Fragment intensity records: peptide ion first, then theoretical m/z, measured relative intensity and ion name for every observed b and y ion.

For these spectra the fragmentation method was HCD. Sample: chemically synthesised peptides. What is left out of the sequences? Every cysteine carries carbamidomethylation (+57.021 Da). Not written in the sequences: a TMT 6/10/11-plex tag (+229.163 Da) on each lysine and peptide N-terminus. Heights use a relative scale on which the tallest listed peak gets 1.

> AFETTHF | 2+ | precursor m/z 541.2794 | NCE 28
166.086 = 0.020 = y1;
301.207 = 0.030 = b1;
303.145 = 0.500 = y2;
404.193 = 0.070 = y3;
448.276 = 0.040 = b2;
458.740 = 0.700 = b6++;
505.241 = 0.060 = y4;
577.318 = 0.140 = b3;
678.366 = 0.240 = b4;
779.414 = 1.000 = b5;
781.352 = 0.020 = y6;
916.473 = 0.020 = b6

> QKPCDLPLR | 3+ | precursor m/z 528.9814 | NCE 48
175.119 = 1.000 = y1;
288.203 = 0.040 = y2;
385.256 = 0.240 = y3;
486.789 = 0.060 = b4++;
498.340 = 0.780 = y4;
544.302 = 0.780 = b5++;
600.844 = 0.030 = b6++;
613.367 = 0.050 = y5;
773.397 = 0.020 = y6;
870.450 = 0.110 = y7

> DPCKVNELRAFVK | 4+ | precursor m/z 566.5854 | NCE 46
345.197 = 1.000 = b1;
376.276 = 0.510 = y1;
425.279 = 0.020 = y5++;
442.250 = 0.030 = b2;
475.344 = 0.290 = y2;
480.273 = 0.300 = b4++;
481.821 = 0.270 = y6++;
529.807 = 0.130 = b5++;
586.829 = 0.210 = b6++;
602.281 = 0.050 = b3;
603.364 = 0.040 = y8++;
622.413 = 0.190 = y3;
640.382 = 0.140 = y12+++;
651.350 = 0.200 = b7++;
652.898 = 0.040 = y9++;
693.450 = 0.250 = y4;
707.892 = 0.050 = b8++;
959.538 = 0.010 = b4;
962.635 = 0.010 = y6;
1205.720 = 0.010 = y8;
1304.789 = 0.010 = y9

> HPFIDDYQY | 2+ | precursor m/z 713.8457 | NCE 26
182.081 = 0.040 = y1;
310.140 = 0.130 = y2;
362.721 = 0.070 = b4++;
367.229 = 0.340 = b1;
420.234 = 0.110 = b5++;
464.282 = 0.010 = b2;
473.203 = 0.020 = y3;
477.748 = 1.000 = b6++;
559.279 = 0.350 = b7++;
611.350 = 0.160 = b3;
623.309 = 0.540 = b8++;
724.434 = 0.240 = b4;
816.341 = 0.010 = y6;
839.461 = 0.150 = b5;
954.488 = 0.570 = b6;
1060.462 = 0.050 = y8;
1117.552 = 0.510 = b7;
1245.610 = 0.060 = b8

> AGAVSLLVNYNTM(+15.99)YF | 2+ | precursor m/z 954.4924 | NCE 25
301.207 = 0.030 = b1;
329.150 = 0.160 = y2;
429.266 = 0.060 = b3;
476.185 = 0.220 = y3;
528.334 = 0.210 = b4;
577.233 = 0.110 = y4;
615.366 = 0.110 = b5;
691.276 = 0.070 = y5;
728.450 = 0.310 = b6;
841.534 = 0.600 = b7;
940.603 = 1.000 = b8;
968.382 = 0.080 = y7;
1054.646 = 0.410 = b9;
1180.534 = 0.040 = y9;
1217.709 = 0.330 = b10;
1331.752 = 0.260 = b11;
1432.800 = 0.150 = b12;
1579.835 = 0.050 = b13

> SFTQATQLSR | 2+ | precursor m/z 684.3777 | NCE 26
175.119 = 1.000 = y1;
262.151 = 0.170 = y2;
317.202 = 0.750 = b1;
338.193 = 0.050 = y6++;
375.235 = 0.140 = y3;
464.271 = 0.550 = b2;
503.294 = 0.160 = y4;
565.318 = 0.320 = b3;
604.341 = 0.190 = y5;
693.377 = 0.490 = b4;
764.414 = 0.500 = b5;
803.437 = 0.340 = y7;
865.462 = 0.440 = b6;
904.485 = 0.560 = y8;
993.520 = 0.560 = b7;
1051.553 = 0.600 = y9;
1106.604 = 0.400 = b8;
1193.636 = 0.550 = b9

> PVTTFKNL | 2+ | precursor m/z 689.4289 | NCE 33
327.223 = 0.070 = b1;
426.291 = 0.940 = b2;
527.339 = 0.460 = b3;
566.860 = 0.880 = b6++;
603.403 = 0.420 = y3;
623.882 = 1.000 = b7++;
628.387 = 0.360 = b4;
750.471 = 0.420 = y4;
775.455 = 0.250 = b5;
851.519 = 0.430 = y5;
952.567 = 0.790 = y6;
1051.635 = 0.210 = y7

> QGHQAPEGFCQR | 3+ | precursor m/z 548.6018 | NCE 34
175.119 = 0.030 = y1;
276.658 = 0.100 = b3++;
303.178 = 0.010 = y2;
340.688 = 1.000 = b4++;
358.229 = 0.020 = b1;
376.206 = 0.470 = b5++;
415.250 = 0.060 = b2;
447.200 = 0.330 = y7++;
463.208 = 0.030 = y3;
482.719 = 0.030 = y8++;
489.254 = 0.020 = b7++;
517.764 = 0.010 = b8++;
552.309 = 0.350 = b3;
610.277 = 0.020 = y4;
667.298 = 0.180 = y5;
680.368 = 0.100 = b4;
751.405 = 0.120 = b5;
796.341 = 0.090 = y6;
893.393 = 0.530 = y7;
964.431 = 0.090 = y8;
1092.489 = 0.010 = y9

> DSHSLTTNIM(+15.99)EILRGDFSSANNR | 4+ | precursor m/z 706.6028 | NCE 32
175.119 = 0.100 = y1;
285.148 = 0.460 = b3++;
328.664 = 1.000 = b4++;
345.197 = 0.110 = b1;
385.206 = 0.400 = b5++;
432.229 = 0.050 = b2;
435.730 = 0.320 = b6++;
486.253 = 0.130 = b7++;
543.275 = 0.340 = b8++;
561.274 = 0.050 = y5;
562.266 = 0.060 = y10++;
569.288 = 0.280 = b3;
599.817 = 0.250 = b9++;
618.808 = 0.100 = y11++;
648.306 = 0.080 = y6;
656.320 = 0.230 = b4;
675.350 = 0.110 = y12++;
739.871 = 0.290 = y13++;
769.404 = 0.130 = b5;
795.374 = 0.140 = y7;
813.389 = 0.630 = y14++;
869.931 = 0.230 = y15++;
926.952 = 0.280 = y16++;
977.476 = 0.350 = y17++;
1028.000 = 0.470 = y18++;
1084.542 = 0.120 = y19++

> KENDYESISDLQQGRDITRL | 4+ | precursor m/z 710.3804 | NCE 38
288.203 = 0.038 = y2;
294.218 = 0.038 = b1++;
358.739 = 0.151 = b2++;
389.251 = 0.151 = y3;
415.760 = 0.094 = b3++;
473.274 = 1.000 = b4++;
502.335 = 0.189 = y4;
543.804 = 0.377 = y9++;
554.806 = 0.151 = b5++;
587.428 = 0.019 = b1;
600.346 = 0.679 = y10++;
617.362 = 0.057 = y5;
619.327 = 0.377 = b6++;
657.860 = 0.019 = y11++;
662.843 = 0.396 = b7++;
701.376 = 0.094 = y12++;
719.385 = 0.113 = b8++;
741.387 = 0.019 = b15+++;
757.918 = 0.038 = y13++;
762.901 = 0.057 = b9++;
779.729 = 0.151 = b16+++;
801.434 = 0.113 = y14++;
817.424 = 0.019 = b17+++;
820.414 = 0.528 = b10++;
851.106 = 0.057 = b18+++;
865.955 = 0.038 = y15++;
876.956 = 0.038 = b11++;
945.541 = 0.019 = b4;
947.487 = 0.132 = y16++;
1062.022 = 0.019 = y18++

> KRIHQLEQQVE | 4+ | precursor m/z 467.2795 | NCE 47
148.060 = 0.700 = y1;
247.129 = 0.130 = y2;
248.515 = 0.040 = b2+++;
294.218 = 0.020 = b1++;
331.896 = 0.610 = b4+++;
372.268 = 0.200 = b2++;
374.582 = 1.000 = b5+++;
412.276 = 0.330 = b6+++;
428.810 = 0.110 = b3++;
455.291 = 0.380 = b7+++;
497.340 = 0.810 = b4++;
497.977 = 0.140 = b8+++;
561.369 = 0.900 = b5++;
617.911 = 0.220 = b6++;
682.432 = 0.350 = b7++;
746.462 = 0.040 = b8++;
993.672 = 0.030 = b4

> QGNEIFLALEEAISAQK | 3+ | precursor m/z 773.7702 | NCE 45
120.081 = 0.500 = immonium F;
358.229 = 0.080 = b1;
376.276 = 0.380 = y1;
415.250 = 0.030 = b2;
504.334 = 0.250 = y2;
529.293 = 0.100 = b3;
575.371 = 0.230 = y3;
658.336 = 0.870 = b4;
662.403 = 0.450 = y4;
771.420 = 1.000 = b5;
775.488 = 0.130 = y5;
846.525 = 0.080 = y6;
918.488 = 1.000 = b6;
975.567 = 0.030 = y7;
1031.572 = 0.280 = b7;
1102.609 = 0.270 = b8;
1104.610 = 0.050 = y8;
1215.693 = 0.030 = b9;
1344.736 = 0.010 = b10

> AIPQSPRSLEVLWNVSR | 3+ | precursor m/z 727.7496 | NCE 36
159.092 = 0.030 = immonium W;
175.119 = 0.060 = y1;
301.207 = 0.050 = b1;
414.291 = 0.070 = b2;
490.298 = 0.010 = b7++;
639.403 = 0.020 = b4;
654.877 = 0.030 = b10++;
661.342 = 0.020 = y5;
704.411 = 0.030 = b11++;
726.435 = 0.020 = b5;
728.407 = 1.000 = y12++;
760.954 = 0.050 = b12++;
774.426 = 0.020 = y6;
853.993 = 0.020 = b13++;
873.494 = 0.020 = y7;
884.479 = 0.050 = y15++;
911.015 = 0.030 = b14++;
941.021 = 0.010 = y16++;
1002.537 = 0.020 = y8;
1004.065 = 0.020 = b16++;
1202.653 = 0.020 = y10

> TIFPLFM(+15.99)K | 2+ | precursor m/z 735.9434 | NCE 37
331.218 = 0.762 = b1;
376.276 = 0.345 = y1;
440.762 = 0.036 = y5++;
444.302 = 0.964 = b2;
514.296 = 0.012 = y6++;
523.311 = 0.048 = y2;
591.370 = 1.000 = b3;
670.380 = 0.071 = y3;
688.423 = 0.060 = b4;
783.464 = 0.036 = y4;
801.507 = 0.250 = b5;
880.516 = 0.262 = y5;
948.576 = 0.179 = b6;
1027.585 = 0.095 = y6;
1095.611 = 0.024 = b7;
1140.669 = 0.036 = y7